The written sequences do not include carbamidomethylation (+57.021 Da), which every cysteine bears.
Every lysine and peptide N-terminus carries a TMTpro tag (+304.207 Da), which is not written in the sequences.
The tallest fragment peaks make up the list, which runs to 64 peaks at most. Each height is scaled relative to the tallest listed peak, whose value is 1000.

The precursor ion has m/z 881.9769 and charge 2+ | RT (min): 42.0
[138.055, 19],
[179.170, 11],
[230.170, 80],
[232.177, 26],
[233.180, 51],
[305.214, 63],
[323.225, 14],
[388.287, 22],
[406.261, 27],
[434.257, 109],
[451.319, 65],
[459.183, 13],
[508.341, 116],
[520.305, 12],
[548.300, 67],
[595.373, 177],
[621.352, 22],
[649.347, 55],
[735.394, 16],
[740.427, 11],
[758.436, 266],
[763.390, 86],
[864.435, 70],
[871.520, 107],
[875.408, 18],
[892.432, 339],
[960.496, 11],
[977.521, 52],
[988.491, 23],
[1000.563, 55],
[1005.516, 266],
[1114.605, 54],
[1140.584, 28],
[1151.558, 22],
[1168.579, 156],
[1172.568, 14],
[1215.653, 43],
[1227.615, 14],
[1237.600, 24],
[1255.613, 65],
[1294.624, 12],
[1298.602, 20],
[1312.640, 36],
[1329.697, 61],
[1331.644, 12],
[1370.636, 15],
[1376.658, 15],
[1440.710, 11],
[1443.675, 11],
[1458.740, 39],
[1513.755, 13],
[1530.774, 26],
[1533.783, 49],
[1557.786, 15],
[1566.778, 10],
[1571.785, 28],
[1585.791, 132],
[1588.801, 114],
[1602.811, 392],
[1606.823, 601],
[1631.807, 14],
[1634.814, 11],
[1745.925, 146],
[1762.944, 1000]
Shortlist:
1. ENTNEIYSGK: almost certain
Precursor error: -0.1 ppm
Intensity explained: 65%
Cleavages seen: 9 of 9
Species: Rattus norvegicus
Neutral mass: 1761.939 Da
Order taken from the database: none
Matched peaks: 451.319 (y1) | 508.341 (y2) | 595.373 (y3) | 758.436 (y4) | 871.520 (y5) | 1000.563 (y6) | 1114.605 (y7) | 1215.653 (y8) | 1329.697 (y9) | 434.257 (b1) | 548.300 (b2) | 649.347 (b3) | 763.390 (b4) | 892.432 (b5) | 1005.516 (b6) | 1168.579 (b7) | 1255.613 (b8) | 1312.640 (b9) | 740.427 (y4-18) | 875.408 (b5-17) | 988.491 (b6-17) | 1151.558 (b7-17) | 1237.600 (b8-18) | 1294.624 (b9-18) | 406.261 (a1) | 520.305 (a2) | 621.352 (a3) | 735.394 (a4) | 864.435 (a5) | 977.521 (a6) | 1140.584 (a7) | 1227.615 (a8) | 1762.944 (p) | 459.183 (int(NTNE)) | 305.214 (tag ion)

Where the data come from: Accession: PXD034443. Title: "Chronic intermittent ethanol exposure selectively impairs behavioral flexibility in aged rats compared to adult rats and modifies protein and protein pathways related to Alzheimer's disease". Organism(s): Rattus norvegicus. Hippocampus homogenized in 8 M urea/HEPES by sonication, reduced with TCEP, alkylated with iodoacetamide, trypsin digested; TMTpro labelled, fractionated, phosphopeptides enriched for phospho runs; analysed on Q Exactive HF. Sample conditions: material: hippocampus; time: aged (70 weeks old at start); tmt mix: ethanol gavage and water gavage rats; fraction: 19. Digestion of the proteins employed trypsin. What were the spectra measured on? Q Exactive HF.